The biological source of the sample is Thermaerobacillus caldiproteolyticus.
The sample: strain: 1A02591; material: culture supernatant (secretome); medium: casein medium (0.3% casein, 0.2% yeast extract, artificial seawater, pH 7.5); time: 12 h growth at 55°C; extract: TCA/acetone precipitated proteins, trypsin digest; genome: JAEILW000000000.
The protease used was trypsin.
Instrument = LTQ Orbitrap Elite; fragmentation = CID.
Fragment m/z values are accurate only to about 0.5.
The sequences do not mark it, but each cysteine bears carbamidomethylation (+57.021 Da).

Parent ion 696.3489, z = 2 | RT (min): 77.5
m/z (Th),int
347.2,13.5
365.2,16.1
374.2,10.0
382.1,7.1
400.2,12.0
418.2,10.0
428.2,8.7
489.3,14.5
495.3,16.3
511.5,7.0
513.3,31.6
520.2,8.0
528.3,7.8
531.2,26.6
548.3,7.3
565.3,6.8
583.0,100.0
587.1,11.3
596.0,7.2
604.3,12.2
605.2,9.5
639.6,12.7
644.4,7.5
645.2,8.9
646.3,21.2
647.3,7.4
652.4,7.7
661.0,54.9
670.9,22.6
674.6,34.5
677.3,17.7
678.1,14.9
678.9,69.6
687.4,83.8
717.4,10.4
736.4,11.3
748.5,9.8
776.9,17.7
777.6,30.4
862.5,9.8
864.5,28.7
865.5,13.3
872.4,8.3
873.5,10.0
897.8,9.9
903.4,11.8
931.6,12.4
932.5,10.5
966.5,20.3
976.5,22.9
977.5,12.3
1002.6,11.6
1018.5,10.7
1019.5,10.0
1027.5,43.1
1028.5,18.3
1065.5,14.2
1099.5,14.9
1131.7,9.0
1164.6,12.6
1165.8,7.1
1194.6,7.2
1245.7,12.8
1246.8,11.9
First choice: NLHYFIDDLNK
Certainty: high, 99%
Alternative assignments: -
PTMs: none | Formula: C64H94N16O19 | Calculated mass: 1390.6881 Da | Share of listed intensity explained: 41% | Cleavages seen: 10 of 10 | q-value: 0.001 | Source protein: Ferredoxin--NADP reductase (HNR31_002408, A0A7W0BZ34) | Protein positions: 141-151 | Measured neutral mass: 1390.683 Da
Assigned peaks:
374.2,y3
489.3,y4
604.3,y5
717.4,y6
864.5,y7
1027.5,y8
1164.6,y9
583.0,y9^2+
639.6,y10^2+
365.2,b3
528.3,b4
903.4,b7
1018.5,b8
1131.7,b9
1245.7,b10
347.2,b3-H2O
511.5,b4-NH3
687.4,precursor-H2O^2+
865.5,y7 isotope
1028.5,y8 isotope
1165.8,y9 isotope
1246.8,b10 isotope